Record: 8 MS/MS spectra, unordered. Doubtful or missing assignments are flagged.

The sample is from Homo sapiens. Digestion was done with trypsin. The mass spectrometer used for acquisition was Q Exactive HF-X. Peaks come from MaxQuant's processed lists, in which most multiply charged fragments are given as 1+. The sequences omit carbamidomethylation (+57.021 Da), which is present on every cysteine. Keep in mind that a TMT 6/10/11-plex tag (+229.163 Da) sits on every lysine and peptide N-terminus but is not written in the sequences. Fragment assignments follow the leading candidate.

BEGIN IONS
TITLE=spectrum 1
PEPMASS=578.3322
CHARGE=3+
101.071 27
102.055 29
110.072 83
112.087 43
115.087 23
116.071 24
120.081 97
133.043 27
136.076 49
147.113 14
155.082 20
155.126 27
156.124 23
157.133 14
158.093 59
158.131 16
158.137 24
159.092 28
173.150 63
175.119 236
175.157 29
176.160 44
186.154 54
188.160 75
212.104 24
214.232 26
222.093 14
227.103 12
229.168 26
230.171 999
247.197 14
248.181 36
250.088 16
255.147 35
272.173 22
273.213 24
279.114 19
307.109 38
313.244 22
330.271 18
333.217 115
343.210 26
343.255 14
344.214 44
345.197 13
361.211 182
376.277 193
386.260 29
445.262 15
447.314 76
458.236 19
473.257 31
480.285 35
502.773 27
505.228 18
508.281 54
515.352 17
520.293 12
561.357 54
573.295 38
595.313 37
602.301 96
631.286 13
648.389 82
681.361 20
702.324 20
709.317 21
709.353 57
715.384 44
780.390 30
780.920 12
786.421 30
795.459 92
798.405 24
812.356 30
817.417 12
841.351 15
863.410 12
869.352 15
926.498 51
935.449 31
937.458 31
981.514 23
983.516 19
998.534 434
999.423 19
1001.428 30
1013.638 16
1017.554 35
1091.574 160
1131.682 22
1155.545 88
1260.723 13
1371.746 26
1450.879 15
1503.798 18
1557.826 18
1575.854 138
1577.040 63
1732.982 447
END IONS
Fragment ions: 175.119 y1, 1131.682 y7, 1260.723 y8, 344.214 b1, 473.257 b2, 602.301 b3, 715.384 b4, 786.421 b5, 158.093 y1-NH3, 515.352 y2-NH3, 445.262 a2, 1732.982 precursor, 101.071 immonium Q, 102.055 immonium E, 112.087 immonium R-NH3, 159.092 immonium W, 230.171 cleaved tag
Peptide call: NEELAQTWKR (tentative)
Neutral mass: 1731.975 Da

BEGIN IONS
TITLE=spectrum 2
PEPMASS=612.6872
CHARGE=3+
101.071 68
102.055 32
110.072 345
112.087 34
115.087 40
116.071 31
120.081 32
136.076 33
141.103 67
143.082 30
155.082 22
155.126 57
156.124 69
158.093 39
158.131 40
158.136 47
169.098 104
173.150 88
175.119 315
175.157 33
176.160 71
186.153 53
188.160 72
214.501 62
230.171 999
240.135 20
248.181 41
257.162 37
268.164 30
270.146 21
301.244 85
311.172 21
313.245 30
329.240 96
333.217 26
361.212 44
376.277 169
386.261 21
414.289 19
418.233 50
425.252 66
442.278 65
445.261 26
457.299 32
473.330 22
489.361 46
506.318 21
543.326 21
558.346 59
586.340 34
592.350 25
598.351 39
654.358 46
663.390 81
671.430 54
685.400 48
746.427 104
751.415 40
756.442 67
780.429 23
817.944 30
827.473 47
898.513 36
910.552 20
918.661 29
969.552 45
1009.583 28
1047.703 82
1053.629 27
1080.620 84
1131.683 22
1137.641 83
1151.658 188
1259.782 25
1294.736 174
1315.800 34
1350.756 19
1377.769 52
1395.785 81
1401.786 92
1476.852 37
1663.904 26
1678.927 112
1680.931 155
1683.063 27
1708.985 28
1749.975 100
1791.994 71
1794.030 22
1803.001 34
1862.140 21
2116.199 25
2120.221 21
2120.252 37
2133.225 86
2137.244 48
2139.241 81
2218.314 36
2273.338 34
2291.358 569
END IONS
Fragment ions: none
Peptide call: unidentified
Neutral mass: 1835.040 Da

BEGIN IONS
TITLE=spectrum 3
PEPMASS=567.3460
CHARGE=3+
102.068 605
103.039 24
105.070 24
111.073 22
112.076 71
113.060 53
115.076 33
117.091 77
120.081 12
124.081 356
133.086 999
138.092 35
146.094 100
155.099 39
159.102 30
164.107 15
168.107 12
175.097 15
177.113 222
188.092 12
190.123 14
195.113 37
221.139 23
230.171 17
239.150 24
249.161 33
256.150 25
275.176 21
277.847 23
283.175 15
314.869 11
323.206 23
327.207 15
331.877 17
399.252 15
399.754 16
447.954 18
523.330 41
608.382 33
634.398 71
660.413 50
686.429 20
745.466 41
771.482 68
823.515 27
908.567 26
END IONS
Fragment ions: none
Peptide call: not identified
Neutral mass: 1699.016 Da

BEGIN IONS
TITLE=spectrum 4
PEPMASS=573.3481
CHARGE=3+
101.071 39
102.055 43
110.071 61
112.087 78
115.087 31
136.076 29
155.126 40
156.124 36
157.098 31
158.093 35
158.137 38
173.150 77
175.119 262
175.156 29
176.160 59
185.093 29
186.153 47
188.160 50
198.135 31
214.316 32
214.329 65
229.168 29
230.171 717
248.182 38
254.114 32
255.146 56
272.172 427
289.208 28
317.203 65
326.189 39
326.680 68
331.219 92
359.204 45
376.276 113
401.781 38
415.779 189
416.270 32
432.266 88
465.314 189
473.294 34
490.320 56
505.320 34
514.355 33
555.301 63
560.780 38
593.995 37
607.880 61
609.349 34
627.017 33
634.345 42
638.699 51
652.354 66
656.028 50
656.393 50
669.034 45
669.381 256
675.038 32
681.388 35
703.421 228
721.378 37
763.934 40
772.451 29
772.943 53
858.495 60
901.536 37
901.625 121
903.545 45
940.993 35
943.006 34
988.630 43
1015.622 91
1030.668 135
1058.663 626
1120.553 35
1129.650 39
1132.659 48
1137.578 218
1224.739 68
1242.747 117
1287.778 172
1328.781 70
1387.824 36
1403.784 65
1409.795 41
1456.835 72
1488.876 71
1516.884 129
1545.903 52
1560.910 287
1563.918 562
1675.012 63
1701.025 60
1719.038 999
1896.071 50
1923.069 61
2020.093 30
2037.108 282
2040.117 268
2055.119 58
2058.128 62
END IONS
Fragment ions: 376.276 y1, 505.320 y2, 703.421 y4, 1387.824 y8, 331.219 b1, 432.266 b2, 1015.622 b5, 102.055 immonium E, 230.171 cleaved tag
Peptide call: TTPKEPTEK (tentative)
Neutral mass: 1717.022 Da

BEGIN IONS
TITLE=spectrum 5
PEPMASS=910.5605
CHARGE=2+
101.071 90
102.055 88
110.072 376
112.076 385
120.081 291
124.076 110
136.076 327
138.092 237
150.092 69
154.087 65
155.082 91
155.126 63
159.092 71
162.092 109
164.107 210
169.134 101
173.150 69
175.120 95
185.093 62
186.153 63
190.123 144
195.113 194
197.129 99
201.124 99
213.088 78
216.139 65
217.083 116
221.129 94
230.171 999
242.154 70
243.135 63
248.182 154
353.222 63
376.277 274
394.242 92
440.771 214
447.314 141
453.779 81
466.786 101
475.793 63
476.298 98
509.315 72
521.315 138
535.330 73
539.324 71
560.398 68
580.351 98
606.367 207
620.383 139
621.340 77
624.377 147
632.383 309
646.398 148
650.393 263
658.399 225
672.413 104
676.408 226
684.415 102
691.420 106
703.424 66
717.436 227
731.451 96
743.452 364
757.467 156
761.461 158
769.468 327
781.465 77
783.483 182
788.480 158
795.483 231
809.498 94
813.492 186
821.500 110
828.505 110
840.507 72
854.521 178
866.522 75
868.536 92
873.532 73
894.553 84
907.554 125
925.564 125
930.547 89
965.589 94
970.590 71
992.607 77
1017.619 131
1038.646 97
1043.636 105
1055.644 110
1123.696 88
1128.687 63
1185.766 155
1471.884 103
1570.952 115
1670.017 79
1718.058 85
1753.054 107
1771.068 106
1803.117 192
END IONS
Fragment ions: none
Peptide call: unassigned
Neutral mass: 1819.106 Da

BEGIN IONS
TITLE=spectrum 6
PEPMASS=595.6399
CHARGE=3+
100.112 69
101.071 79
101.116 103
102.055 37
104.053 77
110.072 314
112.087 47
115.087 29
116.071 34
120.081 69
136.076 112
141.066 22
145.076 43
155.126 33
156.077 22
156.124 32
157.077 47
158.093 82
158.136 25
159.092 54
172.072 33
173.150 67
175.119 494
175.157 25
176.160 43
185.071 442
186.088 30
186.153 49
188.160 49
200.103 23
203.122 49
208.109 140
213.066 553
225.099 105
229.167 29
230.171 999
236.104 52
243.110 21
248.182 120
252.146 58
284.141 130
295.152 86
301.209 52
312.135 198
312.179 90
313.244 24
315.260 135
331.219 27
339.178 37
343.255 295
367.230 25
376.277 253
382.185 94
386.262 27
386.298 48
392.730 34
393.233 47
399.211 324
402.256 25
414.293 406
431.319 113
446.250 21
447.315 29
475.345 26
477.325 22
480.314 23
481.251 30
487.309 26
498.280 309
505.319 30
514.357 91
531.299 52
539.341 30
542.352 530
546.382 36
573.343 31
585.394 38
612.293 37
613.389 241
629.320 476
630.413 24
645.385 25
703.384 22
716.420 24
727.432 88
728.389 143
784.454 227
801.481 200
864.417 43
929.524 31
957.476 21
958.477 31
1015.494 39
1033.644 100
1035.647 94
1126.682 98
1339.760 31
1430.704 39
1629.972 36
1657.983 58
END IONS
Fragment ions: none
Peptide call: no reliable match
Neutral mass: 1783.898 Da

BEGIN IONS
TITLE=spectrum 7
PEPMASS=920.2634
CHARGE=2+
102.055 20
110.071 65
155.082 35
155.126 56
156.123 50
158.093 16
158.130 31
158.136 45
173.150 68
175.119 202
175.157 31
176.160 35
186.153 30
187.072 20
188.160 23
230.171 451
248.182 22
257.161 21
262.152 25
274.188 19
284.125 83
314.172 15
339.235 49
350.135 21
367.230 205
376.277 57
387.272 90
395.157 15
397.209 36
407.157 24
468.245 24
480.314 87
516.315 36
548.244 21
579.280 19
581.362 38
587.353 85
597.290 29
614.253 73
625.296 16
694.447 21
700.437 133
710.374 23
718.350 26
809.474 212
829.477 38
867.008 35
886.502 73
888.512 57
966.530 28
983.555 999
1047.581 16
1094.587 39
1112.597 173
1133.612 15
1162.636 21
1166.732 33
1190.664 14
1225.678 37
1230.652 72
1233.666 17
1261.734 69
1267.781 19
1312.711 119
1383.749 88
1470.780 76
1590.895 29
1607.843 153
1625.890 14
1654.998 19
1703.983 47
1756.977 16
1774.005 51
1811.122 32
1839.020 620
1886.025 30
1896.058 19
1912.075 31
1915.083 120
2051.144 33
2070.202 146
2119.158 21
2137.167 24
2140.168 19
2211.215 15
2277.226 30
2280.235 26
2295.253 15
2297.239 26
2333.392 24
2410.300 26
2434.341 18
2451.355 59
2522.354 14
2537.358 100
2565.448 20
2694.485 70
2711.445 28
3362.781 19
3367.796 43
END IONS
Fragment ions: none
Peptide call: unassigned
Neutral mass: 1838.512 Da

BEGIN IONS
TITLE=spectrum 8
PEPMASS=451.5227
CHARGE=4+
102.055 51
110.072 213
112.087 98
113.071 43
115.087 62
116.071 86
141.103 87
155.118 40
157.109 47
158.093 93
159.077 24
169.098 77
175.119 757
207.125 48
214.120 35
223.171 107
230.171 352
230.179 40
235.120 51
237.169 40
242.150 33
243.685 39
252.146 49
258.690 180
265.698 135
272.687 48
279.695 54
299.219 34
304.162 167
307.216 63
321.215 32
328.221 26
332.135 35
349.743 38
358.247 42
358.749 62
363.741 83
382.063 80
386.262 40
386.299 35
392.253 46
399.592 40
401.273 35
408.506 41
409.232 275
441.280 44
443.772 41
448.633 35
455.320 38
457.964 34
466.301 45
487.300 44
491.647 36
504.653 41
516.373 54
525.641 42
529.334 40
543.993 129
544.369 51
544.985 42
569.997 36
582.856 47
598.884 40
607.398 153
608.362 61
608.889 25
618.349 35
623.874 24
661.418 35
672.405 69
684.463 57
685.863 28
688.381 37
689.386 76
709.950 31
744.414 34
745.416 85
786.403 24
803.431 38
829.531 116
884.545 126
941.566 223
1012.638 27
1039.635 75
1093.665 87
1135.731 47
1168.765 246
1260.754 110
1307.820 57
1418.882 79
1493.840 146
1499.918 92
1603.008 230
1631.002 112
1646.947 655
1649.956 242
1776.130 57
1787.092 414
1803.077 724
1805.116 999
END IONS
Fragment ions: none
Peptide call: no confident match
Neutral mass: 1802.062 Da